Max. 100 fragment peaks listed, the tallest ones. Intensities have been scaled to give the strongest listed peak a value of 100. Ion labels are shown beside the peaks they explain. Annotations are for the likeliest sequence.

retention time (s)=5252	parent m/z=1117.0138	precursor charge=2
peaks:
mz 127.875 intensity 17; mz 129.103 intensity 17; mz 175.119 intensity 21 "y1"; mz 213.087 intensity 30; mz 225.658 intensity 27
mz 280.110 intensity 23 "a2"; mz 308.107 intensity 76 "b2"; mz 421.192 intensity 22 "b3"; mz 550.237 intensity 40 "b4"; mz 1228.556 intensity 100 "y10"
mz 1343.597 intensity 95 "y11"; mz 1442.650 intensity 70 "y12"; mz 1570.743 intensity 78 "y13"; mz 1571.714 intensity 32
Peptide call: C(cam)FLELQVDGEEAYQTFQR
Estimated probability: 0.90
Elemental formula: C98H145N25O33S; Calculated monoisotopic mass: 2232.0157 Da; Precursor mass error: -1.2 ppm; Matched intensity: 81%; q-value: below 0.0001; Protein: Elongation factor 2 (LOC101254320, A0A3Q7HMR2); Taxon: Solanum lycopersicum; Precursor neutral mass: 2232.013 Da; Order taken from the database: C1-F2, G9-Q17

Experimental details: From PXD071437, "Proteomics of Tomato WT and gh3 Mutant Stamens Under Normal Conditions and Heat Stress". Organism of origin: Solanum lycopersicum. Digest: trypsin. Instrument of acquisition: Q Exactive.